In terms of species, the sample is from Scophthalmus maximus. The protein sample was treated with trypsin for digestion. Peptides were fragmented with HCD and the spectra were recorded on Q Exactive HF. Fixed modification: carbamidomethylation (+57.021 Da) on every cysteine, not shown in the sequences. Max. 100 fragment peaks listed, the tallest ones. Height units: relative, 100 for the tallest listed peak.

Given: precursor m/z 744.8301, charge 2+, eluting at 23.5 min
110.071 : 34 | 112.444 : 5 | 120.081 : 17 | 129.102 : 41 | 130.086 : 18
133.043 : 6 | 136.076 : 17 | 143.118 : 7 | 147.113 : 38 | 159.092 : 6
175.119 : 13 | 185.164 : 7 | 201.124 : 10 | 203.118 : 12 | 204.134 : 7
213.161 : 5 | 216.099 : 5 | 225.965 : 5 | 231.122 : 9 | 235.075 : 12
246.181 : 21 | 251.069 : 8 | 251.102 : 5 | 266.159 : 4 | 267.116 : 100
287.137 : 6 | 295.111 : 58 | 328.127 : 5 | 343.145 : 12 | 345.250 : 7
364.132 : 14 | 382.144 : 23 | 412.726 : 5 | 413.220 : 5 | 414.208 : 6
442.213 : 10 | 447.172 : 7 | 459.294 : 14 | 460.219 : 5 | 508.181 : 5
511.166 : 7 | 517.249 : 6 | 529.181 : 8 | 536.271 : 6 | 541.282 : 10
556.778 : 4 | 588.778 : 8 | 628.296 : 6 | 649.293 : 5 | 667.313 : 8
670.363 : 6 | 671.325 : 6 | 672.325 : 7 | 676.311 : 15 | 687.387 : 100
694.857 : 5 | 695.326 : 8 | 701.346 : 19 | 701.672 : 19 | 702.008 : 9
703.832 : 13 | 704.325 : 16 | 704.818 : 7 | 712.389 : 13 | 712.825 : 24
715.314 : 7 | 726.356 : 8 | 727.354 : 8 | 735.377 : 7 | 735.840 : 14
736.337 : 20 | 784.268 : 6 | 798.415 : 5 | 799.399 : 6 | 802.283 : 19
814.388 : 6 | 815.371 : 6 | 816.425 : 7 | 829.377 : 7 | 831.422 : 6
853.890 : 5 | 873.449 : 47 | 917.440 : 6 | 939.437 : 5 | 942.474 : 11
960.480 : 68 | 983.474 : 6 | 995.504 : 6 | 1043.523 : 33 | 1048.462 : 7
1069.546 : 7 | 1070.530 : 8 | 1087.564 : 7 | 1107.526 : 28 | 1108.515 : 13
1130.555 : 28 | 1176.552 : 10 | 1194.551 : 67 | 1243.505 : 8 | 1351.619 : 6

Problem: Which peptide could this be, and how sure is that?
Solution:
1. M[Oxidation]FSM[Oxidation]SGEPMNVVK: 99%

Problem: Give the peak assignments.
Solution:
imm(F): 120.081
y_1-H2O+: 129.102
y_1-NH3+: 130.086
y_1+: 147.113
int SM[Oxidation]: 235.075
y_2+: 246.181
a_2+: 267.116
b_2+: 295.111
int PMN: 343.145
y_3+: 345.250
b_3-H2O+: 364.132
b_3+: 382.144
int PMNV: 442.213
y_4+: 459.294
b_4-H2O+: 511.166
b_4+: 529.181
int PMNVV: 541.282
y_11-H2O++: 588.778
y_6-NH3+: 670.363
y_12++: 671.325
y_6+: 687.387
b_7-H2O+: 784.268
y_7-H2O+: 798.415
y_7-NH3+: 799.399
b_7+: 802.283
y_7+: 816.425
y_8+: 873.449
y_9-H2O+: 942.474
y_9+: 960.480
y_10-CH4SO+: 1043.523
y_10+: 1107.526
y_11-CH4SO+: 1130.555
y_11-H2O+: 1176.552
y_11+: 1194.551

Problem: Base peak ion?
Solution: The ion observed at m/z 687.387 is y_6+. It represents the last 6 residues (PMNVVK), charge 1+.

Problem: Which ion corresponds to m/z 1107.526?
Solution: The ion y_10+ accounts for m/z 1107.526: the last 10 residues (MSGEPMNVVK), charge 1+.

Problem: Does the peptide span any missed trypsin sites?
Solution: No missed sites.